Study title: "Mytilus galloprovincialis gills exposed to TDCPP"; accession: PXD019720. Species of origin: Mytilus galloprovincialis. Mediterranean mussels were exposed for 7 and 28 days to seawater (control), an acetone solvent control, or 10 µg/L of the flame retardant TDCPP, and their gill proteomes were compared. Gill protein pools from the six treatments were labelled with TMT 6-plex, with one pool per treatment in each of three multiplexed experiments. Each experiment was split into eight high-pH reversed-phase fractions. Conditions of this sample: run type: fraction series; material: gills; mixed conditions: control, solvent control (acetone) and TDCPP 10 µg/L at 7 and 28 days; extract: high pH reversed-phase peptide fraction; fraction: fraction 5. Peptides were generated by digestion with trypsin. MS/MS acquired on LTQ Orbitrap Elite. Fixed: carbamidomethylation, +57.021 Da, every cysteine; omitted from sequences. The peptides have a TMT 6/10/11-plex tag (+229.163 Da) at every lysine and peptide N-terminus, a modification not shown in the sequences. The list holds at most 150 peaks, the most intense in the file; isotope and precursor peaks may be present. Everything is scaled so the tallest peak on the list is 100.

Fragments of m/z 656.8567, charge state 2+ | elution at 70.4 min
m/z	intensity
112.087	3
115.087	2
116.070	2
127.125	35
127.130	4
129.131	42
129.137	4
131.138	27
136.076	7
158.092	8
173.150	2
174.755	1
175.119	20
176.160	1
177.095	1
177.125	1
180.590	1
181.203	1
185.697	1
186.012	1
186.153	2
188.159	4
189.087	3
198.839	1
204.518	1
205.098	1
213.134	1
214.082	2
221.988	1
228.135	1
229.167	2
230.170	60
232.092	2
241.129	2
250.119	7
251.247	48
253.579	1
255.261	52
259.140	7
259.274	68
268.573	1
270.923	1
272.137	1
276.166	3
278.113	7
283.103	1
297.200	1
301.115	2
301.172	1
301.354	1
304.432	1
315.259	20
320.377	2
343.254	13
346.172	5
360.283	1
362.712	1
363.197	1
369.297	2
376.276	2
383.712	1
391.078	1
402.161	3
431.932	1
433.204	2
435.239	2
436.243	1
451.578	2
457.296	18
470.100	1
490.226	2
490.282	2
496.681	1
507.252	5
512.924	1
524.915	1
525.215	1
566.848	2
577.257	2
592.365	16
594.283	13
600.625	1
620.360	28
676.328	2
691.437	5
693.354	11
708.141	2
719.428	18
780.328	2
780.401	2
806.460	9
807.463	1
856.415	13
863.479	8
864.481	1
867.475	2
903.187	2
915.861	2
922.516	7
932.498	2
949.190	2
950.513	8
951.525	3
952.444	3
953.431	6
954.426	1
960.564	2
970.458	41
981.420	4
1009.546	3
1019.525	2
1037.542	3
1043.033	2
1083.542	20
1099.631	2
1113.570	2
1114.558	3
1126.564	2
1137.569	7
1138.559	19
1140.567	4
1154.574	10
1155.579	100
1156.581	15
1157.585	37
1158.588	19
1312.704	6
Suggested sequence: INYVSGSSTR
Confidence: 0.99
Other candidates: none
PTMs: only the fixed ones; Molecular formula: C53[13C]4H94N15[15N]O19; Calculated mass: 1311.6986 Da; Precursor error: +0.2 ppm; Observed mass: 1311.699 Da
Annotation: imm(R-NH3) = 112.087, reporter ion = 127.125, reporter ion = 127.130, reporter ion = 129.131, reporter ion = 129.137, reporter ion = 131.138, imm(Y) = 136.076, y1-NH3 = 158.092, y1 = 175.119, internal-SGS-H2O = 214.082, intact tag = 230.170, internal-SGS = 232.092, y2-NH3 = 259.140, y2 = 276.166, a1 = 315.259, b1 = 343.254, y3-NH3 = 346.172, y3 = 363.197, y4-NH3 = 433.204, b2 = 457.296, y5-NH3 = 490.226, y5 = 507.252, y6-NH3 = 577.257, a3 = 592.365, y6 = 594.283, b3 = 620.360, y7-NH3 = 676.328, a4 = 691.437, y7 = 693.354, b4 = 719.428, b5 = 806.460, b5 13C = 807.463, y8 = 856.415, b6 = 863.479, b6 13C = 864.481, a7 = 922.516, b7-H2O = 932.498, b7 = 950.513, y9-H2O = 952.444, y9-NH3 = 953.431, y9-NH3 13C = 954.426, y9 = 970.458, a8 = 1009.546, b8 = 1037.542, precursor = 1312.704